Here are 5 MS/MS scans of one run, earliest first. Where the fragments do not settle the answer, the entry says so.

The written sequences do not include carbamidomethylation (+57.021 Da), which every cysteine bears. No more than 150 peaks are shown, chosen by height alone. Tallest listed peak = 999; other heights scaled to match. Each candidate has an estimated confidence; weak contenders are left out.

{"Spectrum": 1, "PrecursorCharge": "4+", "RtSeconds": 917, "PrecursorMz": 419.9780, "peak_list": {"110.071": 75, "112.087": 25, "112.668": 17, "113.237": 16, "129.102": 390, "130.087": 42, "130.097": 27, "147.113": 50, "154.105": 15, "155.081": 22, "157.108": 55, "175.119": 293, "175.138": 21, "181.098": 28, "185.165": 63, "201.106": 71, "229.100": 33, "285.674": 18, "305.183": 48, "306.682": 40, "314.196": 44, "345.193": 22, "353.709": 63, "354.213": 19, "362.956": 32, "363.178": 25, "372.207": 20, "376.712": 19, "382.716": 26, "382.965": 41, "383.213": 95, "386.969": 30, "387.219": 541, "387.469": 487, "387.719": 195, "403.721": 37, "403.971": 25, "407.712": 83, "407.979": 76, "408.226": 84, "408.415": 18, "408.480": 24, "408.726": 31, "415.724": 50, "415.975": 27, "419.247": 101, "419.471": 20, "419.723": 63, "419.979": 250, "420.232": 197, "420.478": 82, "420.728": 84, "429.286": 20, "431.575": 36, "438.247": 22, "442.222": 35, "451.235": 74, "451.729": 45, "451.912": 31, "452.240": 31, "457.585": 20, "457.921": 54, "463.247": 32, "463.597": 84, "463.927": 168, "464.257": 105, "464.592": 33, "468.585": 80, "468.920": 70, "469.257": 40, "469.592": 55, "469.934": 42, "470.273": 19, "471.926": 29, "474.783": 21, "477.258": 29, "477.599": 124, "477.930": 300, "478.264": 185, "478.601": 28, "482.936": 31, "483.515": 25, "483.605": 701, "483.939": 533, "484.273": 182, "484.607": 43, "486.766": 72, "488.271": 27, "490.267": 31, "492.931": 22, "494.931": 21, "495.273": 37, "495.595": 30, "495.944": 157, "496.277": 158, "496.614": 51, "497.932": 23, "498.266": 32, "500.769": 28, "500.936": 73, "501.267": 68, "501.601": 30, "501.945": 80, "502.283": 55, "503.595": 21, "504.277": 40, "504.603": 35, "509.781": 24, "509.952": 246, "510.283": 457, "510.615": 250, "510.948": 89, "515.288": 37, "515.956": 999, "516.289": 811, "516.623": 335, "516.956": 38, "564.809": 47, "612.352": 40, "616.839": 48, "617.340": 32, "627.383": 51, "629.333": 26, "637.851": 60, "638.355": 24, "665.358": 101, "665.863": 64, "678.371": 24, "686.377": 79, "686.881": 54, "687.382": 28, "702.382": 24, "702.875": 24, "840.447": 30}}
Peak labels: none made
Ranked matches: no confident match
Precursor neutral mass: 1675.883 Da

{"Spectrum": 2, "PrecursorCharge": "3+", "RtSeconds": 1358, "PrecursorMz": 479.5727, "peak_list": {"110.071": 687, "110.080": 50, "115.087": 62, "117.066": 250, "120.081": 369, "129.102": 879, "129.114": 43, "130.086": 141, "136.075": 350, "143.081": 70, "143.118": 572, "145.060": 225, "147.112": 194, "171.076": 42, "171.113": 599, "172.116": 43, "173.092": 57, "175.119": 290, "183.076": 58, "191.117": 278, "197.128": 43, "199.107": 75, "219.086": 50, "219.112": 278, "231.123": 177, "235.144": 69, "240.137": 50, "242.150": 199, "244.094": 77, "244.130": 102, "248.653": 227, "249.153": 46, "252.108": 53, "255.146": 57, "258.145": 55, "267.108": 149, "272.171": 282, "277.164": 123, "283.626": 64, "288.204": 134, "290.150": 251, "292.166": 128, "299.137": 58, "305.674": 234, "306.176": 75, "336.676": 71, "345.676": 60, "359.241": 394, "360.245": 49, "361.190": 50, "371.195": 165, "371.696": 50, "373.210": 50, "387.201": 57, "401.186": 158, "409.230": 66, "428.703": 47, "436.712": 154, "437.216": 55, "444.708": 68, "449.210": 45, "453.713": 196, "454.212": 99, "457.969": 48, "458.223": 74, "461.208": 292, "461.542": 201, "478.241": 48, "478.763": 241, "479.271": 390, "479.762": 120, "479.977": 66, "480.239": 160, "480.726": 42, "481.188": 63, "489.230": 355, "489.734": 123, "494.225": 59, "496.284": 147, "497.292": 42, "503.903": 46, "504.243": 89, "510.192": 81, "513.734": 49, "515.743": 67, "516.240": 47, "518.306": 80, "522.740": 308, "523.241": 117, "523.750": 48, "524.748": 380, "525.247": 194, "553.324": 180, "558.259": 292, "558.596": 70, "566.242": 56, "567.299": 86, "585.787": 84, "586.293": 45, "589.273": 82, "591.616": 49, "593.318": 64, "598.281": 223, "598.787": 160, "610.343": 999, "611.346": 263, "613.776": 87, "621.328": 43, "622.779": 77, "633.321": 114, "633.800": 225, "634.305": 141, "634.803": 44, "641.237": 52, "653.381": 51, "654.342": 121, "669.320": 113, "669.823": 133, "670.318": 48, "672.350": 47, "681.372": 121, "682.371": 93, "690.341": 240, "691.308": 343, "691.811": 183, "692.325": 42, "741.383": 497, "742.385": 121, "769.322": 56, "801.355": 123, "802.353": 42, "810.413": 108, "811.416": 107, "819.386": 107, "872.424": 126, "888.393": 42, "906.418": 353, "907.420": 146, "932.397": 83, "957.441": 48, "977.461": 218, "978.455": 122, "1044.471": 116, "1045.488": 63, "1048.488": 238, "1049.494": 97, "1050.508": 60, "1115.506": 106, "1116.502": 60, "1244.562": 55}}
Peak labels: none made
Ranked matches: no reliable match
Precursor neutral mass: 1435.696 Da

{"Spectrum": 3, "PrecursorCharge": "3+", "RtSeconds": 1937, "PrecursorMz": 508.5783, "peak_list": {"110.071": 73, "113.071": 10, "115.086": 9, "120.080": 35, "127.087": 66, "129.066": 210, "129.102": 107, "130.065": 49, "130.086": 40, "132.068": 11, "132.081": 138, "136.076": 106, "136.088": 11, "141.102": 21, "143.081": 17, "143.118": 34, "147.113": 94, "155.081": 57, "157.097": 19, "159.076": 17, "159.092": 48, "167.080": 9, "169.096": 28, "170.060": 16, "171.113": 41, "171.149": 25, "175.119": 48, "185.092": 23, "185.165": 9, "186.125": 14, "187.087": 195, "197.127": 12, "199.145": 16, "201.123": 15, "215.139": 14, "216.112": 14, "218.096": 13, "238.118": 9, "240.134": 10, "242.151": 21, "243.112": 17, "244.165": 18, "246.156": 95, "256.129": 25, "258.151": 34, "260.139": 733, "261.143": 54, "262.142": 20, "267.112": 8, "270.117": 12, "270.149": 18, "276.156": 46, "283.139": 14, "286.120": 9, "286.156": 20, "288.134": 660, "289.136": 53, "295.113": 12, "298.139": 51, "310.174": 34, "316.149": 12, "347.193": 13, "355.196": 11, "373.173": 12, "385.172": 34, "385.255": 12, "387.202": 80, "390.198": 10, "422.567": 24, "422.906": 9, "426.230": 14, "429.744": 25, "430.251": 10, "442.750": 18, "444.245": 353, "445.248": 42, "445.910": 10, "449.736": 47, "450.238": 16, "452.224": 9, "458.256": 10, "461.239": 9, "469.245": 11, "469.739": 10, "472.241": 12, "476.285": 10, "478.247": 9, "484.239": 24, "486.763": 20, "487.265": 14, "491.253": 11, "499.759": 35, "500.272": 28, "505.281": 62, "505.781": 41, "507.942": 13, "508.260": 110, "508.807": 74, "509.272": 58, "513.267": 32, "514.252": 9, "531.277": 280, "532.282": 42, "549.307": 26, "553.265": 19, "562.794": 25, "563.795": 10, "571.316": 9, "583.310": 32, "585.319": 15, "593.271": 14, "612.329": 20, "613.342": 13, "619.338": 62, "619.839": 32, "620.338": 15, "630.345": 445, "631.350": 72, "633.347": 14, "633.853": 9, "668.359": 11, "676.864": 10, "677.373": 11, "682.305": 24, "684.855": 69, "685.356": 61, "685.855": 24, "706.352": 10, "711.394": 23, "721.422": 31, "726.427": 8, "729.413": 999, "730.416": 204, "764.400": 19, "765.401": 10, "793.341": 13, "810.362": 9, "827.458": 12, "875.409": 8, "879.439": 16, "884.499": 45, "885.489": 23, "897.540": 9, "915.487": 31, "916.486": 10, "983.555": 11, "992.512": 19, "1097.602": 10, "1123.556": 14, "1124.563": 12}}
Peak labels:
y3-NH3^2: 187.087
y1-H2O: 129.102
Y immonium: 136.076
y1: 147.113
y1-NH3: 130.086
y5: 682.305
b2: 242.151
y2: 262.142
y4: 553.265
b5: 585.319
y6-NH3: 793.341
y3-NH3: 373.173
b4: 472.241
y3: 390.198
y6: 810.362
Ranked matches: {"LQTELEQEYQDK": "fair, 80%"}
Precursor neutral mass: 1522.713 Da
Apparently also in the isolation window: TWVVSPAEK (2+, m/z 508.77): y2 276.156, b2 288.134, y3 347.193, b3 387.202, y4 444.245, y5 531.277, y6 630.345, y7 729.413

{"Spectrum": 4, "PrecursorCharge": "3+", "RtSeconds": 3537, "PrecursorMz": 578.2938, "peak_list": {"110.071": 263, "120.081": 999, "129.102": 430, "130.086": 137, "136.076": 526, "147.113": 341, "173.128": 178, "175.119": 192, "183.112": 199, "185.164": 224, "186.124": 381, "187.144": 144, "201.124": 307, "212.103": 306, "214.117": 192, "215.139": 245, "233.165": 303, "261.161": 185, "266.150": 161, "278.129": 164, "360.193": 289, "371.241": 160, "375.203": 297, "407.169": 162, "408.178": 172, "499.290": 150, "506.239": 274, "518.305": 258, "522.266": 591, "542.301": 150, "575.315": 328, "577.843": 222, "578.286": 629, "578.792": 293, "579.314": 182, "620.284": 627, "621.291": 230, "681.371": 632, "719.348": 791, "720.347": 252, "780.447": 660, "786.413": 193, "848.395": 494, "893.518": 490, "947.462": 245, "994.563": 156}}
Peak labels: none made
Ranked matches: none found
Precursor neutral mass: 1731.860 Da

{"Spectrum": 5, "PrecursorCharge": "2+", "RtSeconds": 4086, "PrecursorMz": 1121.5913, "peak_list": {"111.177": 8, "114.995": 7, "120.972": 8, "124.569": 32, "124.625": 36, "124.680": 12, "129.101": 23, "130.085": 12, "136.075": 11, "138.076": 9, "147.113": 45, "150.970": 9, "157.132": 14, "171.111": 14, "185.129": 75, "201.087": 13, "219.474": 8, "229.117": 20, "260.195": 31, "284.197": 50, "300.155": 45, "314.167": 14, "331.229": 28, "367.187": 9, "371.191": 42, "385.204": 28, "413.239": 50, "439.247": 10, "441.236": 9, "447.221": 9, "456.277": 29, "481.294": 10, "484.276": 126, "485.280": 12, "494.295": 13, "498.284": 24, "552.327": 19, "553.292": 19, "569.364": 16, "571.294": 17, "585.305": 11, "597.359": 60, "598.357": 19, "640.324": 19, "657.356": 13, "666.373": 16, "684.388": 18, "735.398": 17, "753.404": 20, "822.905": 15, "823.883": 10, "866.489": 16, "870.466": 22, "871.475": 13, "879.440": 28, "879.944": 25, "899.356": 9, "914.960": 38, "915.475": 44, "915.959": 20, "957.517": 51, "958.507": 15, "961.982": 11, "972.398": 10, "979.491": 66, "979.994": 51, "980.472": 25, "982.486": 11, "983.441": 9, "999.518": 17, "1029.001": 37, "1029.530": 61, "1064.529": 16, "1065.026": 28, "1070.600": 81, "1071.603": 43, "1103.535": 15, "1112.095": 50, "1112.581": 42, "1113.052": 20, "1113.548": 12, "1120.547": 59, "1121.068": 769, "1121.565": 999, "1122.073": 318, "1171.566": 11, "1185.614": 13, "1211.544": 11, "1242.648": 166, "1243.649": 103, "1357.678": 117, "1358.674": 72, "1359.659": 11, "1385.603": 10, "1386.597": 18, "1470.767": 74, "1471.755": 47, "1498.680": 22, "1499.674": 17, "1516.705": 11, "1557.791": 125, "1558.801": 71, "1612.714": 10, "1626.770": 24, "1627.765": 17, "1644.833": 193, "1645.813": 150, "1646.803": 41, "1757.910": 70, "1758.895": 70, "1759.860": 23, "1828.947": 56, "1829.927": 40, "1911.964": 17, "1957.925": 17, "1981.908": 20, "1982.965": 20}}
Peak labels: none made
Ranked matches: none found
Precursor neutral mass: 2241.168 Da

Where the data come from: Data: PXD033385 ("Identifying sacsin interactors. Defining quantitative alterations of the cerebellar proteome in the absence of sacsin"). The study's record names Homo sapiens and Mus musculus. Sample conditions: strain: C57BL/6; material: cerebellum; genotype: wild type; extract: whole tissue lysate (8 M urea); method: Orbitrap Exploris 480. Digested with trypsin. The peptide ions were fragmented by HCD.